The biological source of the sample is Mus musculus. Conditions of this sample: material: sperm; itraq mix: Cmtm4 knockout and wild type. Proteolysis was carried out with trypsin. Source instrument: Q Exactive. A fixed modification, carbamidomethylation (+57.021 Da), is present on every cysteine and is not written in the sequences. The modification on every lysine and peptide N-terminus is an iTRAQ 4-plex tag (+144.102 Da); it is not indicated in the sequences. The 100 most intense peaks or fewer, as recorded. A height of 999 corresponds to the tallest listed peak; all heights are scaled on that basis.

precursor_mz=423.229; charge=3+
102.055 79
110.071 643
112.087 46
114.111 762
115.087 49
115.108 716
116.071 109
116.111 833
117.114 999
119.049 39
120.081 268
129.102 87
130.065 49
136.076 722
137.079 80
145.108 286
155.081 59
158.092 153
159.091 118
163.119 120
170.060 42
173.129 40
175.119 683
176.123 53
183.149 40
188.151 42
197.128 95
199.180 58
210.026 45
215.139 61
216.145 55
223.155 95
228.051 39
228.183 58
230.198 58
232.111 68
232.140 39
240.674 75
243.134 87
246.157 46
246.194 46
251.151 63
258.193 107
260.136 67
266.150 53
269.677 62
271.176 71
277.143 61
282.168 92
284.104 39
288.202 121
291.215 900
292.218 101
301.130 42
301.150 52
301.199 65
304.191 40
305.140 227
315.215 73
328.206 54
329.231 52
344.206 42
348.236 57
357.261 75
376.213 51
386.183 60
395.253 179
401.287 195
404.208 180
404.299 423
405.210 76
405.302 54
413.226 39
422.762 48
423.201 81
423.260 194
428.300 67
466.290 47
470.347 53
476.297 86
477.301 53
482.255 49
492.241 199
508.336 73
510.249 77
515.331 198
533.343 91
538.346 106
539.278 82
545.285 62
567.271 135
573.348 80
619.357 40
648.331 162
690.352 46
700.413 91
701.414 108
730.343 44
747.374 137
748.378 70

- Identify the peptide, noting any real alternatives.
  CVYYHILR
P(correct): 0.99

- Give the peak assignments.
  {"110.071": "imm H", "112.087": "imm R-NH3", "114.111": "tag reporter", "115.108": "tag reporter", "116.111": "tag reporter", "117.114": "tag reporter", "136.076": "imm Y", "137.079": "imm Y isotope", "145.108": "tag ion", "158.092": "y1-NH3", "175.119": "y1", "176.123": "y1 isotope", "269.677": "y4++", "271.176": "y2-NH3", "277.143": "a1", "288.202": "y2", "305.140": "b1", "376.213": "a2", "401.287": "y3", "404.208": "b2", "405.210": "b2 isotope", "538.346": "y4", "539.278": "a3", "567.271": "b3", "701.414": "y5"}

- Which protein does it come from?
  Evolutionarily conserved signaling intermediate in Toll pathway, mitochondrial (Ecsit, Q9QZH6), residues 299 to 306.

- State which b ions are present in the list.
  b1, b2 and b3.

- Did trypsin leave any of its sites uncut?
  No missed cleavages.